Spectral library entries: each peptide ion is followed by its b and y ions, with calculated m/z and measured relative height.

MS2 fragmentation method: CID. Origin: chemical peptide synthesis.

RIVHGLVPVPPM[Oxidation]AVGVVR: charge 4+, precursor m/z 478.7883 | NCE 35
```
	m/z=169.445, I=34 b4+++
	m/z=175.119, I=35 y1
	m/z=185.134, I=22 b3++
	m/z=187.132, I=24 y3++
	m/z=226.147, I=11 b6+++
	m/z=253.664, I=21 b4++
	m/z=259.169, I=12 b7+++
	m/z=265.176, I=47 y5++
	m/z=270.192, I=21 b2
	m/z=274.187, I=36 y2
	m/z=282.174, I=28 b5++
	m/z=291.520, I=9 b8+++
	m/z=300.695, I=21 y6++
	m/z=324.543, I=34 b9+++
	m/z=338.716, I=78 b6++
	m/z=356.894, I=201 b10+++
	m/z=369.261, I=18 b3
	m/z=373.256, I=63 y3
	m/z=374.213, I=74 y7++
	m/z=388.250, I=383 b7++
	m/z=389.245, I=162 b11+++
	m/z=422.739, I=85 y8++
	m/z=430.277, I=692 y4
	m/z=436.777, I=212 b8++
	m/z=438.257, I=849 b12+++
	m/z=461.936, I=722 b13+++
	m/z=471.266, I=768 y9++
	m/z=486.311, I=1000 b9++
	m/z=494.959, I=356 b14+++
	m/z=506.320, I=27 b4
	m/z=513.966, I=108 b15+++
	m/z=515.297, I=12 y15+++
	m/z=529.346, I=194 y5
	m/z=534.837, I=84 b10++
	m/z=546.989, I=41 b16+++
	m/z=548.320, I=5 y16+++
	m/z=563.341, I=19 b5
	m/z=569.326, I=88 y11++
	m/z=580.011, I=36 b17+++
	m/z=583.364, I=18 b11++
	m/z=586.015, I=24 y17+++
	m/z=600.383, I=302 y6
	m/z=656.882, I=220 b12++
	m/z=675.402, I=3 y13++
	m/z=676.425, I=52 b6
	m/z=692.400, I=353 b13++
	m/z=747.418, I=56 y7
	m/z=770.445, I=16 b15++
	m/z=772.443, I=8 y15++
	m/z=775.494, I=122 b7
	m/z=844.471, I=120 y8
	m/z=872.547, I=2 b8
	m/z=878.519, I=1 y17++
	m/z=941.524, I=6 y9
	m/z=971.615, I=8 b9
	m/z=1068.668, I=1 b10
	m/z=1137.645, I=1 y11
```

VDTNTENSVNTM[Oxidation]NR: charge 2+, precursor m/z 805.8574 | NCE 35
```
	m/z=289.162, I=61 y2
	m/z=316.150, I=15 b3
	m/z=419.198, I=5 y7++
	m/z=430.193, I=70 b4
	m/z=436.197, I=155 y3
	m/z=476.219, I=24 y8++
	m/z=531.241, I=70 b5
	m/z=537.245, I=289 y4
	m/z=591.264, I=17 y10++
	m/z=648.286, I=10 y11++
	m/z=651.288, I=1000 y5
	m/z=660.284, I=193 b6
	m/z=698.810, I=228 y12++
	m/z=750.356, I=240 y6
	m/z=756.323, I=148 y13++
	m/z=774.326, I=314 b7
	m/z=837.388, I=396 y7
	m/z=861.358, I=146 b8
	m/z=951.431, I=615 y8
	m/z=960.427, I=306 b9
	m/z=1074.470, I=130 b10
	m/z=1080.474, I=312 y9
	m/z=1175.517, I=69 b11
	m/z=1181.521, I=180 y10
	m/z=1295.564, I=48 y11
	m/z=1322.553, I=78 b12
	m/z=1396.612, I=17 y12
```

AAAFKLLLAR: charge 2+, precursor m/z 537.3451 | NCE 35
```
	m/z=175.119, I=60 y1
	m/z=214.119, I=165 b3
	m/z=245.145, I=32 b5++
	m/z=246.156, I=80 y2
	m/z=301.687, I=1 b6++
	m/z=357.255, I=89 y6++
	m/z=358.229, I=6 b7++
	m/z=359.240, I=208 y3
	m/z=361.187, I=126 b4
	m/z=430.789, I=249 y7++
	m/z=450.289, I=1 b9++
	m/z=466.308, I=560 y8++
	m/z=472.324, I=489 y4
	m/z=489.282, I=47 b5
	m/z=501.827, I=191 y9++
	m/z=585.408, I=1000 y5
	m/z=602.366, I=210 b6
	m/z=713.503, I=577 y6
	m/z=715.450, I=133 b7
	m/z=828.534, I=84 b8
	m/z=860.572, I=209 y7
	m/z=899.571, I=59 b9
	m/z=931.609, I=81 y8
	m/z=1002.646, I=3 y9
```

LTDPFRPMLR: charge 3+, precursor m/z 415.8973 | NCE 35
```
	m/z=175.119, I=22 y1
	m/z=210.125, I=1 y3++
	m/z=215.139, I=176 b2
	m/z=258.652, I=14 y4++
	m/z=288.203, I=12 y2
	m/z=330.166, I=68 b3
	m/z=336.702, I=14 y5++
	m/z=365.698, I=27 b6++
	m/z=410.237, I=191 y6++
	m/z=427.219, I=1 b4
	m/z=458.763, I=695 y7++
	m/z=516.276, I=1000 y8++
	m/z=516.296, I=1000 y4
	m/z=536.286, I=10 b9++
	m/z=566.800, I=346 y9++
	m/z=574.287, I=17 b5
	m/z=672.397, I=2 y5
	m/z=730.388, I=6 b6
```

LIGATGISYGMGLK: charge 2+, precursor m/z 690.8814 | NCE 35
```
	m/z=227.175, I=111 b2
	m/z=260.197, I=9 y2
	m/z=284.197, I=84 b3
	m/z=317.218, I=55 y3
	m/z=355.234, I=109 b4
	m/z=448.259, I=44 y4
	m/z=456.282, I=121 b5
	m/z=463.244, I=5 y9++
	m/z=505.280, I=150 y5
	m/z=513.303, I=117 b6
	m/z=513.768, I=117 y10++
	m/z=577.797, I=155 y12++
	m/z=626.387, I=178 b7
	m/z=634.339, I=142 y13++
	m/z=668.344, I=225 y6
	m/z=713.419, I=40 b8
	m/z=755.376, I=633 y7
	m/z=868.460, I=178 y8
	m/z=876.483, I=46 b9
	m/z=925.481, I=699 y9
	m/z=933.504, I=25 b10
	m/z=1026.529, I=653 y10
	m/z=1064.544, I=44 b11
	m/z=1097.566, I=67 y11
	m/z=1121.566, I=29 b12
	m/z=1154.587, I=1000 y12
	m/z=1234.650, I=56 b13
	m/z=1267.672, I=4 y13
```

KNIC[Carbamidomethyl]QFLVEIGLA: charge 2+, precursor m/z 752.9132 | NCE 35
```
	m/z=243.145, I=10 b2
	m/z=260.160, I=20 y3
	m/z=356.229, I=13 b3
	m/z=373.245, I=50 y4
	m/z=396.197, I=9 b6++
	m/z=502.273, I=115 b8++
	m/z=502.287, I=115 y5
	m/z=516.260, I=29 b4
	m/z=566.795, I=112 b9++
	m/z=601.356, I=61 y6
	m/z=623.337, I=152 b10++
	m/z=644.318, I=66 b5
	m/z=651.847, I=779 b11++
	m/z=708.389, I=1000 b12++
	m/z=714.440, I=31 y7
	m/z=791.387, I=50 b6
	m/z=861.508, I=20 y8
	m/z=904.471, I=97 b7
	m/z=989.567, I=15 y9
	m/z=1003.539, I=323 b8
	m/z=1132.582, I=136 b9
	m/z=1149.597, I=11 y10
	m/z=1245.666, I=120 b10
	m/z=1262.681, I=9 y11
	m/z=1302.688, I=81 b11
	m/z=1376.724, I=3 y12
```

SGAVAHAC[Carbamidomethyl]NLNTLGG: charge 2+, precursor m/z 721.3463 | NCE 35
```
	m/z=216.098, I=8 b3
	m/z=246.145, I=44 y3
	m/z=315.166, I=11 b4
	m/z=347.193, I=51 y4
	m/z=386.203, I=15 b5
	m/z=461.235, I=77 y5
	m/z=491.232, I=4 b10++
	m/z=523.262, I=18 b6
	m/z=548.254, I=42 b11++
	m/z=564.267, I=3 y11++
	m/z=574.320, I=59 y6
	m/z=594.299, I=27 b7
	m/z=598.777, I=514 b12++
	m/z=613.801, I=22 y12++
	m/z=649.320, I=12 y13++
	m/z=655.320, I=1000 b13++
	m/z=677.830, I=6 y14++
	m/z=683.830, I=440 b14++
	m/z=688.362, I=50 y7
	m/z=754.330, I=67 b8
	m/z=848.393, I=23 y8
	m/z=868.373, I=49 b9
	m/z=919.430, I=12 y9
	m/z=981.457, I=282 b10
	m/z=1056.489, I=22 y10
	m/z=1095.500, I=181 b11
	m/z=1127.526, I=31 y11
	m/z=1196.548, I=199 b12
	m/z=1226.595, I=2 y12
	m/z=1297.632, I=2 y13
	m/z=1309.632, I=4 b13
	m/z=1366.653, I=3 b14
```

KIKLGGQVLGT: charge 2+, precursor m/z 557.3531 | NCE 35
```
	m/z=177.087, I=19 y2
	m/z=242.186, I=169 b2
	m/z=290.171, I=44 y3
	m/z=299.208, I=13 b6++
	m/z=363.237, I=14 b7++
	m/z=370.281, I=153 b3
	m/z=389.239, I=39 y4
	m/z=412.771, I=161 b8++
	m/z=469.313, I=1000 b9++
	m/z=483.365, I=440 b4
	m/z=493.306, I=19 y10++
	m/z=497.824, I=325 b10++
	m/z=540.387, I=202 b5
	m/z=574.320, I=7 y6
	m/z=597.408, I=94 b6
	m/z=631.341, I=49 y7
	m/z=725.467, I=202 b7
	m/z=744.425, I=207 y8
	m/z=824.535, I=770 b8
	m/z=872.520, I=418 y9
	m/z=937.619, I=264 b9
	m/z=985.604, I=305 y10
	m/z=994.641, I=57 b10
```

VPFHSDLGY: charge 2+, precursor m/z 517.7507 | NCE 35
```
	m/z=182.081, I=489 y1
	m/z=197.128, I=33 b2
	m/z=239.103, I=465 y2
	m/z=241.132, I=1 b4++
	m/z=284.648, I=1 b5++
	m/z=342.161, I=5 b6++
	m/z=344.197, I=8 b3
	m/z=346.156, I=1 y6++
	m/z=352.187, I=75 y3
	m/z=398.703, I=29 b7++
	m/z=419.690, I=6 y7++
	m/z=427.214, I=213 b8++
	m/z=467.214, I=16 y4
	m/z=468.217, I=752 y8++
	m/z=481.256, I=90 b4
	m/z=554.246, I=49 y5
	m/z=568.288, I=34 b5
	m/z=683.315, I=189 b6
	m/z=691.305, I=22 y6
	m/z=796.399, I=858 b7
	m/z=838.373, I=128 y7
	m/z=853.420, I=1000 b8
	m/z=935.426, I=183 y8
```

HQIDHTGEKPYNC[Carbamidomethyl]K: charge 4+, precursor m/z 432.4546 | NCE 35
```
	m/z=133.566, I=6 b2++
	m/z=147.113, I=31 y1
	m/z=211.097, I=6 y3++
	m/z=211.103, I=6 b5+++
	m/z=247.622, I=14 b4++
	m/z=266.125, I=253 b2
	m/z=270.471, I=10 y6+++
	m/z=292.628, I=7 y4++
	m/z=306.807, I=2 b8+++
	m/z=307.143, I=2 y2
	m/z=313.485, I=6 y7+++
	m/z=332.492, I=32 y8+++
	m/z=349.505, I=42 b9+++
	m/z=366.675, I=364 b6++
	m/z=379.209, I=69 b3
	m/z=395.186, I=41 b7++
	m/z=421.186, I=591 y3
	m/z=436.211, I=36 b11+++
	m/z=459.707, I=135 b8++
	m/z=469.724, I=85 y7++
	m/z=474.225, I=138 b12+++
	m/z=487.898, I=123 y12+++
	m/z=494.236, I=634 b4
	m/z=498.234, I=656 y8++
	m/z=523.754, I=173 b9++
	m/z=530.584, I=340 y13+++
	m/z=548.758, I=1000 y9++
	m/z=572.281, I=43 b10++
	m/z=584.250, I=229 y4
	m/z=617.288, I=77 y10++
	m/z=631.295, I=100 b5
	m/z=653.812, I=27 b11++
	m/z=674.801, I=48 y11++
	m/z=681.302, I=507 y5
	m/z=710.834, I=22 b12++
	m/z=731.343, I=12 y12++
	m/z=732.342, I=14 b6
	m/z=789.364, I=5 b7
	m/z=795.372, I=2 y13++
	m/z=809.397, I=18 y6
	m/z=918.406, I=24 b8
	m/z=938.440, I=4 y7
	m/z=995.461, I=4 y8
	m/z=1046.501, I=1 b9
	m/z=1096.509, I=1 y9
```

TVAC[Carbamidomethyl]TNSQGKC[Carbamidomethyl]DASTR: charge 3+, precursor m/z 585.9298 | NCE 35
```
	m/z=175.119, I=1 y1
	m/z=182.103, I=1 y3++
	m/z=201.123, I=65 b2
	m/z=272.160, I=13 b3
	m/z=276.167, I=1 y2
	m/z=355.150, I=4 y6++
	m/z=363.199, I=3 y3
	m/z=419.198, I=3 y7++
	m/z=432.191, I=8 b4
	m/z=434.236, I=14 y4
	m/z=447.709, I=16 y8++
	m/z=511.738, I=3 y9++
	m/z=524.248, I=10 b10++
	m/z=533.239, I=2 b5
	m/z=555.254, I=11 y10++
	m/z=604.263, I=4 b11++
	m/z=612.275, I=21 y11++
	m/z=647.282, I=2 b6
	m/z=661.777, I=8 b12++
	m/z=662.799, I=88 y12++
	m/z=697.295, I=1 b13++
	m/z=709.293, I=9 y6
	m/z=734.314, I=7 b7
	m/z=740.811, I=1 b14++
	m/z=742.814, I=177 y13++
	m/z=778.333, I=1000 y14++
	m/z=791.335, I=1 b15++
	m/z=827.867, I=7 y15++
	m/z=837.388, I=1 y7
	m/z=862.372, I=2 b8
	m/z=894.410, I=1 y8
	m/z=919.394, I=2 b9
	m/z=1022.468, I=1 y9
	m/z=1047.489, I=2 b10
	m/z=1109.500, I=1 y10
	m/z=1223.543, I=1 y11
```